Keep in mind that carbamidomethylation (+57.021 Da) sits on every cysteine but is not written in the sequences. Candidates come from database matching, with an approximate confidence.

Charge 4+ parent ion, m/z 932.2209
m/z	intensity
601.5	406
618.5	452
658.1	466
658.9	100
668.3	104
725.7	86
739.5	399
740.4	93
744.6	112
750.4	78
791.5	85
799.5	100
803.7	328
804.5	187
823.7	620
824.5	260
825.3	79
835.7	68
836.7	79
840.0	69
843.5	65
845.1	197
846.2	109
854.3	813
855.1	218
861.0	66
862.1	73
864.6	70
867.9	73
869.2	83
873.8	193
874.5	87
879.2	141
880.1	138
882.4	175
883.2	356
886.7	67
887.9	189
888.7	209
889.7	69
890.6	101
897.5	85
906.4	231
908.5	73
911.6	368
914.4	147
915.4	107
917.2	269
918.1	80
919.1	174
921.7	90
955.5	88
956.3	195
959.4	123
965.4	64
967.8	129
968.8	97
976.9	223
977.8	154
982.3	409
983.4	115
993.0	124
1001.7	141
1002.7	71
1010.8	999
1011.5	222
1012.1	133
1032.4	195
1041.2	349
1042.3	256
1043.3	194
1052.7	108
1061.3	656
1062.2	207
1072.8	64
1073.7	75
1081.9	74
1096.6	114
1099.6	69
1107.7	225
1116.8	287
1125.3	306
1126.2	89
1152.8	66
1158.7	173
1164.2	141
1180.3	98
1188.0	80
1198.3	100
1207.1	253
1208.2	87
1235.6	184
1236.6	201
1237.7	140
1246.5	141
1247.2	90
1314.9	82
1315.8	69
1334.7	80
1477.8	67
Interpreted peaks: b10++ at 601.5, y11++ at 618.5, b11++ at 658.1, b12++ at 739.5, y7 at 799.5, b13++ at 803.7, y15++ at 823.7, b14++ at 854.3, b15++ at 882.4, y16++ at 887.9, b8 at 959.4, b17++ or b26+++ at 976.9, y18++ at 982.3, y19++ at 1010.8, b18++ at 1041.2, y20++ at 1061.3, b9 at 1072.8, y21++ at 1125.3, y11 at 1235.6, b22++ at 1246.5, b11 at 1314.9, b11 M+1 at 1315.8, y12 at 1334.7, b12 at 1477.8
Ranked matches:
1. VHPLHDFILELYQTGSTEPVDVPPELCHGIQGK, probability 0.99
Mods: only the fixed ones | Calculated monoisotopic mass: 3724.8559 Da | Matched intensity: 43% | Bonds covered: 13 of 32 | Observed mass: 3724.854 Da | Stretches of unproven order: V1-I8, S16-T17, P19-D21, P23-L26, C27-K33

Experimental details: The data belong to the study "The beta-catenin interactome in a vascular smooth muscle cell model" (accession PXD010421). Source species: Rattus norvegicus. Sample details: strain: A10 (ATCC CRL-1476); material: aortic vascular smooth muscle cells; medium: high glucose DMEM with 10% fetal bovine serum; treatment: anti-beta-catenin antibody pull-down; extract: immunoprecipitate eluate. Protease used: trypsin. Note that the data were acquired on LTQ Orbitrap Elite with CID fragmentation. Fragments were measured at unit resolution, so match them within 0.5 m/z.